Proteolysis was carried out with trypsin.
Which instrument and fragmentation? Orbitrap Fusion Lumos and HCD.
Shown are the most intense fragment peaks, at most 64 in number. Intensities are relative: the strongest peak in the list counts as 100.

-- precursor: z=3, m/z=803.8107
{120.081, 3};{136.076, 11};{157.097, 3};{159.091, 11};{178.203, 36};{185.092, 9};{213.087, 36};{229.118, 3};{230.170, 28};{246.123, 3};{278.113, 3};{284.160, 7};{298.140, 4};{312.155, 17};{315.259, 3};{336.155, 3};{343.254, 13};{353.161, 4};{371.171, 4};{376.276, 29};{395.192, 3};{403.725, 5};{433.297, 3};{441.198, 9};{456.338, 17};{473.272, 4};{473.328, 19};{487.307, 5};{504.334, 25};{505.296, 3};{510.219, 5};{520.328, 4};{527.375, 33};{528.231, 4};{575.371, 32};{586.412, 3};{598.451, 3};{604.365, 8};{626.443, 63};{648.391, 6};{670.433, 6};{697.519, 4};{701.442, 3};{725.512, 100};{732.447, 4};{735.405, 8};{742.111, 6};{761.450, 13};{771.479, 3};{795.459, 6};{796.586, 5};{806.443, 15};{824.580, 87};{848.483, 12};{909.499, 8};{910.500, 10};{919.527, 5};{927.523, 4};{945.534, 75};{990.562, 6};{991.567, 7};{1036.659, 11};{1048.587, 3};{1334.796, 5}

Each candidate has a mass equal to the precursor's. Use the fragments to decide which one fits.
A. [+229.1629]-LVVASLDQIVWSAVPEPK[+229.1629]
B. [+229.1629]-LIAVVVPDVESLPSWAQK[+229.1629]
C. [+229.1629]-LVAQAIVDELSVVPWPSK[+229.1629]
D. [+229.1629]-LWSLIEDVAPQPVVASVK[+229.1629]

B, which is [+229.1629]-LIAVVVPDVESLPSWAQK[+229.1629].

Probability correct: 99%
Peak annotations: {"376.276": "y1", "504.334": "y2", "575.371": "y3", "761.450": "y4", "848.483": "y5", "945.534": "y6", "473.272": "y6++", "343.254": "b1", "456.338": "b2", "527.375": "b3", "626.443": "b4", "725.512": "b5", "824.580": "b6", "1036.659": "b8", "487.307": "y2-NH3", "927.523": "y6-H2O", "315.259": "a1", "598.451": "a4", "697.519": "a5", "796.586": "a6", "157.097": "int(PS-CO)", "185.092": "int(PS)", "213.087": "int(PD)", "229.118": "int(VE)", "312.155": "int(VPD)", "353.161": "int(PSW-H2O)", "371.171": "int(PSW)", "441.198": "int(PDVE)", "528.231": "int(PDVES)", "159.091": "imm. W", "230.170": "whole tag"}